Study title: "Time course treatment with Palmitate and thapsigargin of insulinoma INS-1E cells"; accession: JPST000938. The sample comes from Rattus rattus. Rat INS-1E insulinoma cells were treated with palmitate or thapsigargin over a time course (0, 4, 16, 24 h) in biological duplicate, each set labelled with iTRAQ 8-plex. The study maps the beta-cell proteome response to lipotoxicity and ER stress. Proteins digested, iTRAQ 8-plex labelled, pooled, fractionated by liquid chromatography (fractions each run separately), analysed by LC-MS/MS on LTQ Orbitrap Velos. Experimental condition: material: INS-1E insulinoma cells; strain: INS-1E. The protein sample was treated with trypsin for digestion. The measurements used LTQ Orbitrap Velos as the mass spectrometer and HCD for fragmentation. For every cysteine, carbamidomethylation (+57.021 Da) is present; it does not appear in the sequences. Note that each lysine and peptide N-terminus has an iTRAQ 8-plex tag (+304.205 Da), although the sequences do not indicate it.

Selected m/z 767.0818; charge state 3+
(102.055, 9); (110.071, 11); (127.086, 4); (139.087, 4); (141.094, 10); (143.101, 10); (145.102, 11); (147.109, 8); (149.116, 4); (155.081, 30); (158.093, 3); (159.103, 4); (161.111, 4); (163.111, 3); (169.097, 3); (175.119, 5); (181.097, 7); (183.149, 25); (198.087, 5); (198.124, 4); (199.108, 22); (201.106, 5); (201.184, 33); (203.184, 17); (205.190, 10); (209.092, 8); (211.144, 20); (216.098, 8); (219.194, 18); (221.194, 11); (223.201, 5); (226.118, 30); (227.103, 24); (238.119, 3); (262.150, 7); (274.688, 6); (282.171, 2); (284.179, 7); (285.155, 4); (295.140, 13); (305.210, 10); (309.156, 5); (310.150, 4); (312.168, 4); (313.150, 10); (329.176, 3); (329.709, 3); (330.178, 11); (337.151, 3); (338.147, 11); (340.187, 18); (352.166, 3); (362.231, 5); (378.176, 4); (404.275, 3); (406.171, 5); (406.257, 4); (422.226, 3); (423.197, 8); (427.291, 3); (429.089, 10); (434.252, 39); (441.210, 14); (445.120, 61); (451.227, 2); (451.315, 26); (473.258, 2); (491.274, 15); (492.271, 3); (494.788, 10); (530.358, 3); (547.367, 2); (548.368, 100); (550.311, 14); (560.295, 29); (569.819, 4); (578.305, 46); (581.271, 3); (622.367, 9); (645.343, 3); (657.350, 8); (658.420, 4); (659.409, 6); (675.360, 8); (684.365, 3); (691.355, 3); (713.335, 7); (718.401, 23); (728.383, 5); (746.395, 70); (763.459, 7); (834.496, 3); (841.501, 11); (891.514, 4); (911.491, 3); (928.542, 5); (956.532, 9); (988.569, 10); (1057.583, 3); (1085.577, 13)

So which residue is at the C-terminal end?
Residue: lysine (K).

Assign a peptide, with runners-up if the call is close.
{"EGSPAPLEPEPGASQPK": "very high, 99%"}

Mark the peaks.
* 548.368 = y2+
* 746.395 = b5+
* 578.305 = b3+
* 434.252 = b1+
* 226.118 = int(PGA)
* 560.295 = b3-H2O+
* 451.315 = y1+
* 718.401 = a5+
* 340.187 = int(PLE)
* 491.274 = b2+
* 550.311 = a3+
* 441.210 = int(PGASQ)
* 295.140 = int(SQP-H2O)
* 1085.577 = b8+
* 305.210 = cleaved tag
* 988.569 = y7+
* 494.788 = y7++
* 313.150 = int(SQP)
* 956.532 = b7+
* 102.055 = imm(E)
* 216.098 = int(GAS)
* 675.360 = b4+
* 657.350 = b4-H2O+
* 763.459 = y4+
* 274.688 = y2++
* 928.542 = a7+
* 728.383 = b5-H2O+
* 198.087 = int(GAS-H2O)
* 891.514 = y6+
* 658.420 = y3-H2O+
* 406.257 = a1+
* 1057.583 = a8+
* 530.358 = y2-H2O+
* 834.496 = y5+
* 492.271 = b2+ M+1

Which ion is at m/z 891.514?
The m/z 891.514 peak is y6+, meaning the last 6 residues (GASQPK), charge 1+.

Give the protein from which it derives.
protein-ribulosamine 3-kinase (Fn3krp, F7F739, Rattus norvegicus), residues 387 to 403; the same sequence is also encoded elsewhere (other genes: 1).

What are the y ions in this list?
y1, y2, y4, y5, y6 and y7.